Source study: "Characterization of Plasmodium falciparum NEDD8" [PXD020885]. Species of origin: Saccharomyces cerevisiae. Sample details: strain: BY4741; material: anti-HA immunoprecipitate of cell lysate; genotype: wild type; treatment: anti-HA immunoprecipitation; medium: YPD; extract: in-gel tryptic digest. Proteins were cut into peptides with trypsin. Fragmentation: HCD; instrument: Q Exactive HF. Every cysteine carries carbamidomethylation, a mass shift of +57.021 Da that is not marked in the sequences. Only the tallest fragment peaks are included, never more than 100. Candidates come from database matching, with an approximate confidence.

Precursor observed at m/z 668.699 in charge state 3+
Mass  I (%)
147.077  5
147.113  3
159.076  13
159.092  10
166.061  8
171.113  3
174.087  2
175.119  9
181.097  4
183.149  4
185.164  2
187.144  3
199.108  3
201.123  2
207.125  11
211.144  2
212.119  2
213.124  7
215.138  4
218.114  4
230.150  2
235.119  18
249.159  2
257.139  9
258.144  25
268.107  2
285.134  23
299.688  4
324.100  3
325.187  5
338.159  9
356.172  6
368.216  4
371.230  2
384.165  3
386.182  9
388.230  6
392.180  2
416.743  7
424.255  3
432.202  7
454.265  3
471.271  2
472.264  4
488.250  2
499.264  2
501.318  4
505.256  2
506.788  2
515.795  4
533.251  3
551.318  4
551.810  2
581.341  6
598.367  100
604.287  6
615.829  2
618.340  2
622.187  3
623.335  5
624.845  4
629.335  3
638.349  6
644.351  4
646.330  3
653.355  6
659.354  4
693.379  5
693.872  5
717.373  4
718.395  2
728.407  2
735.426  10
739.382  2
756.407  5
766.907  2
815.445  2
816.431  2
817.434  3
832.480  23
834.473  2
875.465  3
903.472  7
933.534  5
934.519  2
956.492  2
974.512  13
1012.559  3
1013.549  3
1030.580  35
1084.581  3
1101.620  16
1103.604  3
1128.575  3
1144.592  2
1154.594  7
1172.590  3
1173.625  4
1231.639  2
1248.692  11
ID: TGVLTFHFAPTPHPINVR
Match confidence: confident
Mods: none; Bonds covered: 15 of 17; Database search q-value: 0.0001; Source protein: Manganese resistance protein MNR2 (MNR2, P35724); Observed mass: 2003.075 Da
Assigned peaks:
| m/z | ion |
|---|---|
| 598.37 | y5 |
| 1030.58 | y9 |
| 258.14 | b3 |
| 285.13 | FH internal |
| 832.48 | y7 |
| 235.12 | PH internal |
| 1101.62 | y10 |
| 974.51 | b9 |
| 159.08 | b2 |
| 1248.69 | y11 |
| 207.13 | PH-CO internal |
| 735.43 | y6 |
| 386.18 | TFH internal |
| 175.12 | y1 |
| 257.14 | FH-CO internal |
| 416.74 | y7++ |
| 432.20 | FHF internal |
| 1154.59 | b11-H2O |
| 903.47 | b8 |
| 356.17 | HFA internal |
| 581.34 | y5-NH3 |
| 388.23 | y3 |
| 693.38 | y12++ |
| 325.19 | PIN internal |
| 756.41 | b7 |
| 933.53 | y8 |
| 501.32 | y4 |
| 368.22 | y6++ |
| 551.32 | y10++ |
| 215.14 | LT internal |
| 515.80 | y9++ |
| 181.10 | PT-H2O internal |
| 299.69 | y5++ |
| 183.15 | PI-CO internal |
| 624.85 | y11++ |
| 1012.56 | y9-H2O |
| 533.25 | TFHF internal |
| 187.14 | LT-CO internal |
| 454.27 | b5-H2O |
| 171.11 | PT-CO internal |
| 1013.55 | y9-NH3 |
| 817.43 | y14++ |
| 424.26 | PINV internal |
| 199.11 | PT internal |
| 1084.58 | y10-NH3 |
| 499.26 | LTFH internal |
| 230.15 | a3 |
| 506.79 | y9-H2O++ |
| 815.45 | y7-NH3 |
| 766.91 | y13++ |
| 956.49 | b9-H2O |
| 371.23 | b4 |
| 718.40 | y6-NH3 |
| 211.14 | PI internal |
| 728.41 | a7 |